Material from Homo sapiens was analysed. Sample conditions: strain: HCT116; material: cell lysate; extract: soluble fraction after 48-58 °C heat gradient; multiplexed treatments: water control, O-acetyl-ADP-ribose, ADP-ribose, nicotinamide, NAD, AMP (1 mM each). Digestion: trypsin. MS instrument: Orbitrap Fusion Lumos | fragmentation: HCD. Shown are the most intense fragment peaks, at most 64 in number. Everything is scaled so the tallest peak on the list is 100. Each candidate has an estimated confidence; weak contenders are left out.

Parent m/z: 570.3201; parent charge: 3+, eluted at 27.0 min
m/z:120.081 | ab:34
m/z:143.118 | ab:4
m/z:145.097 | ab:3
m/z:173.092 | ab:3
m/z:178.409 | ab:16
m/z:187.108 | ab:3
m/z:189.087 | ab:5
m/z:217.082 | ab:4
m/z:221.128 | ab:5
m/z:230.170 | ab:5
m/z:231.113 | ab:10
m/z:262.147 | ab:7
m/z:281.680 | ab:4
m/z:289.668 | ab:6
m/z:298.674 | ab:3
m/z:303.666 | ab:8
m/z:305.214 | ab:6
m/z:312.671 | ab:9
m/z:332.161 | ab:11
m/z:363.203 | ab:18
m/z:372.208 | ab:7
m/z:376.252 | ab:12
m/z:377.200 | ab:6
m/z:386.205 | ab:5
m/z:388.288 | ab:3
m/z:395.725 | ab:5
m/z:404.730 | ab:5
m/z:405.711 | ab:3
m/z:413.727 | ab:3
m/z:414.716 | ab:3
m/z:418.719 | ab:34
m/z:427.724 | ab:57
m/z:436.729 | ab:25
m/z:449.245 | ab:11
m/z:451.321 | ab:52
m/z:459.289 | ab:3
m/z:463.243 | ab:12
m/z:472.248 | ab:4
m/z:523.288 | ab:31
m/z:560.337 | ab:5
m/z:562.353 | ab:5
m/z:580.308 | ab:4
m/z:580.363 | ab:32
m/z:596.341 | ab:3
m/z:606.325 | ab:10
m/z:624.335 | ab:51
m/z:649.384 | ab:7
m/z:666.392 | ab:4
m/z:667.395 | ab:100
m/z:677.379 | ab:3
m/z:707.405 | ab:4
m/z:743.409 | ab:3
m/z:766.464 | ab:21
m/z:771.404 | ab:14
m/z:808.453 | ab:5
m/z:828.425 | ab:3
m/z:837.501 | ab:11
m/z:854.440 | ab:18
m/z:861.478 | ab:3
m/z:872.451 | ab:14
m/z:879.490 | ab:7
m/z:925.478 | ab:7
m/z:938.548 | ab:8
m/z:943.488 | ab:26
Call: (tmtpro)-AM(ox)TFTAVSEK(tmtpro), confident
Mods: a TMTpro tag on the N-terminus, oxidation on M2 and a TMTpro tag on K10
Calculated monoisotopic mass: 1707.9363 Da
Precursor error: +1.3 ppm
Intensity explained: 63%
Bond coverage: 9 of 9
Observed mass: 1707.938 Da
Cleavage: one end was not made by the enzyme
Order not fixed by the main ion series: none
Assigned peaks: y1+ 451.321, y2+ 580.363, y3+ 667.395, y4+ 766.464, y5+ 837.501, y6+ 938.548, b1+ 376.252, b2+ 523.288, b3+ 624.335, b4+ 771.404, b5+ 872.451, b6+ 943.488, y2-H2O+ 562.353, y2-H2O++ 281.680, y3-H2O+ 649.384, b2-CH4SO+ 459.289, b3-CH4SO+ 560.337, b3-H2O+ 606.325, b4-CH4SO+ 707.405, b5-CH4SO+ 808.453, b5-H2O+ 854.440, b6-CH4SO+ 879.490, b6-H2O+ 925.478, a3+ 596.341, a4+ 743.409, internal TA-CO 145.097, internal TA 173.092, internal VS 187.108, internal SE-CO 189.087, internal SE 217.082, Imm-F 120.081, tag ion 305.214